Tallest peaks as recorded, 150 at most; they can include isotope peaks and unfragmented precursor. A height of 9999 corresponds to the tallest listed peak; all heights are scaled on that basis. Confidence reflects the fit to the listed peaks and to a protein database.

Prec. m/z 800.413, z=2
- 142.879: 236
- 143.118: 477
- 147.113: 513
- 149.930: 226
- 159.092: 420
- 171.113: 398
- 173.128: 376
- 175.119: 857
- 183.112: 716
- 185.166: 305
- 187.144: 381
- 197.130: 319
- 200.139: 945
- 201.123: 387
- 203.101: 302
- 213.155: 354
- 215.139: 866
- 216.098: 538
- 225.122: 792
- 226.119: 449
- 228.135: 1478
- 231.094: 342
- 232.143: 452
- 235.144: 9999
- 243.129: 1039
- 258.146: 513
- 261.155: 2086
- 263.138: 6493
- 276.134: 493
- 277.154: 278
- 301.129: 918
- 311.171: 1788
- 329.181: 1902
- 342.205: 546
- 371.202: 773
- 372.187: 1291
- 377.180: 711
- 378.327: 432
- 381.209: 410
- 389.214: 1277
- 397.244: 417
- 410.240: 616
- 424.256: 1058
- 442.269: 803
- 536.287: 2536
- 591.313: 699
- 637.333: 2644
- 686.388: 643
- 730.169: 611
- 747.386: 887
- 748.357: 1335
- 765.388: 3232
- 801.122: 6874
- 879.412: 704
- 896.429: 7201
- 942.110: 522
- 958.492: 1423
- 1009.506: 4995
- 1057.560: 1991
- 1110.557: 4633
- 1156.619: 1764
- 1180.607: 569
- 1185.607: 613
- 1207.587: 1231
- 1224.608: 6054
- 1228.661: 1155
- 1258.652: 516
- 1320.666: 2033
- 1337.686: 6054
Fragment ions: 147.11 y(1) +K | 261.16 y(2) +N | 389.21 y(3) +Q | 536.29 y(4) +F | 637.33 y(5) +T | 765.39 y(6) +Q | 896.43 y(7) +M | 1009.51 y(8) +L | 1110.56 y(9) +T | 1224.61 y(10) +N | 1337.69 y(11) +L | 263.14 b(2) +YV | 591.31 b(5) +LNT | 371.20 y(3)-18 | 372.19 y(3)-17 | 748.36 y(6)-17 | 1207.59 y(10)-17 | 1320.67 y(11)-17 | 686.39 b(6)-18 | 235.14 a(2) | 187.14 TL-28 internal | 197.13 TL-18 internal | 200.14 LN-28 internal | 215.14 TL internal | 216.10 NT internal | 228.14 LN internal | 276.13 FQ internal | 311.17 LNT-18 internal | 329.18 LNT internal | 377.18 QTF internal | 442.27 LNTL internal
Proposed peptides:
  YVLNTLMQTFQNK, probability 0.99
Modifications: none
Bonds covered: 11 of 12
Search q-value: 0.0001
Order taken from the database: Y1-V2

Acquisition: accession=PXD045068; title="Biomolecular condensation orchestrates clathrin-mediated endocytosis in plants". The sample was obtained from Arabidopsis thaliana. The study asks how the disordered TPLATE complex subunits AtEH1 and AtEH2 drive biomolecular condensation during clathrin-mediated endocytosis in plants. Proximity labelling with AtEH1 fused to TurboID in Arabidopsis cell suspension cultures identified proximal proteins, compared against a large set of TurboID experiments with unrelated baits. Conditions of this sample: strain: PSB-D; material: cell suspension culture. Enzyme: trypsin. Spectrometer: Q Exactive.